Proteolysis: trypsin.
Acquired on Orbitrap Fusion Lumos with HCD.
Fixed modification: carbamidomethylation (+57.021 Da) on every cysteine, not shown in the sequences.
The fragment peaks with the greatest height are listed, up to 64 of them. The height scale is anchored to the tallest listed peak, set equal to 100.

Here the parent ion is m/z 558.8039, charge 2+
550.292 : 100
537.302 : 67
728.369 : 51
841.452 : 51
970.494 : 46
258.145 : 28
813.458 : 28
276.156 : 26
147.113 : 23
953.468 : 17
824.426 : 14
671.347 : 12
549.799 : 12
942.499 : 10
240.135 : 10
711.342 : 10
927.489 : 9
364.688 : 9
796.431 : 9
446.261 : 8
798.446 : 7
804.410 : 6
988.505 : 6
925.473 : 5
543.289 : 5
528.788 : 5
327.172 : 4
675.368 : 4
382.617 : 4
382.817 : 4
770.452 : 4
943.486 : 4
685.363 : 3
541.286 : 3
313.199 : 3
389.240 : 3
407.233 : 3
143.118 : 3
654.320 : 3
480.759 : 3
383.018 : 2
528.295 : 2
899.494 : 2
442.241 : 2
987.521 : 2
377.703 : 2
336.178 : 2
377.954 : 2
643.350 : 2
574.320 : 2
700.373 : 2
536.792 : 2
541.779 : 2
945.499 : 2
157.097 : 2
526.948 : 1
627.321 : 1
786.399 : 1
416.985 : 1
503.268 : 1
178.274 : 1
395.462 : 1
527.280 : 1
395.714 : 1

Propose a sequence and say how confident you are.
(carb)-LRETQGIEK, probability 0.85 / something else, probability 0.15

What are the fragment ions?
147.11,y1
276.16,y2
389.24,y3
446.26,y4
574.32,y5
675.37,y6
804.41,y7
480.76,y8++
157.10,b1
313.20,b2
442.24,b3
543.29,b4
671.35,b5
336.18,b5++
728.37,b6
364.69,b6++
841.45,b7
970.49,b8
258.15,y2-H2O
786.40,y7-H2O
942.50,y8-H2O
943.49,y8-NH3
654.32,b5-NH3
327.17,b5-H2O++
711.34,b6-NH3
824.43,b7-NH3
953.47,b8-NH3
643.35,a5
700.37,a6
813.46,a7
549.80,parent-H2O++
550.29,parent-NH3++

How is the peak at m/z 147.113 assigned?
The annotation at m/z 147.113 is y1, which stands for the last residue (K), charge 1+.

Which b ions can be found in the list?
b1, b2, b3, b4, b5, b6, b7 and b8.